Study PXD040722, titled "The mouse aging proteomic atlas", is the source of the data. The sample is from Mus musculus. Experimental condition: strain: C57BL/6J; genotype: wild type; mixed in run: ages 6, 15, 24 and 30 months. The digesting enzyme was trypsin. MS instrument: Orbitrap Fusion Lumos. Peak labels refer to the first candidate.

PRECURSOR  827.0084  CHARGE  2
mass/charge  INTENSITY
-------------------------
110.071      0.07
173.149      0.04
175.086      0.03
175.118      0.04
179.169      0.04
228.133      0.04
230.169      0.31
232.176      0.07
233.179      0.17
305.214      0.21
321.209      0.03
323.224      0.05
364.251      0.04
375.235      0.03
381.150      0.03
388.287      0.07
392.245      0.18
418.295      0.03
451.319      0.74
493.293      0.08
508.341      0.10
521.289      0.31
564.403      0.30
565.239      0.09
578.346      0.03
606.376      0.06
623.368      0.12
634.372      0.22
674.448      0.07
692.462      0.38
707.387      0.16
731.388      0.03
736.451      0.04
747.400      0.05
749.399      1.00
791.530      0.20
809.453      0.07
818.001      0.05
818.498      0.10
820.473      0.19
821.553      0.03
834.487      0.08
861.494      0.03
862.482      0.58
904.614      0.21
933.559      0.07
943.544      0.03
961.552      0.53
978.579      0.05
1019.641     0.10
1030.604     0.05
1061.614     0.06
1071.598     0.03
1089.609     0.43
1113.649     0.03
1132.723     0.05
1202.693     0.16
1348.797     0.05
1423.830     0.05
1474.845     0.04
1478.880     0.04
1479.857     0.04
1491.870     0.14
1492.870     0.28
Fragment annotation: 451.319 y1 +K(tmtpro), 564.403 y2 +I, 692.462 y3 +Q, 791.530 y4 +V, 904.614 y5 +L, 1019.641 y6 +D, 1132.723 y7 +I, 392.245 b1 +(tmtpro)-S, 521.289 b2 +E, 634.372 b3 +I, 749.399 b4 +D, 862.482 b5 +L, 961.552 b6 +V, 1089.609 b7 +Q, 1202.693 b8 +I, 674.448 y3-H2O, 731.388 b4-H2O, 943.544 b6-H2O, 1071.598 b7-H2O, 364.251 a1, 493.293 a2, 606.376 a3, 834.487 a5, 933.559 a6, 1061.614 a7, 818.001 precursor-H2O++, 818.498 precursor-NH3++, 228.133 internal VQ, 305.214 cleaved tag
Leading candidate: (tmtpro)-SEIDLVQIK(tmtpro)
Chance of being right: 99%
Modifications: a TMTpro tag on the N-terminus and a TMTpro tag on K9; Molecular formula: C62[13C]14H131N13[15N]4O22; Precursor mass error: +1.0 ppm; Explained intensity: 70%; Bonds covered: 8 of 8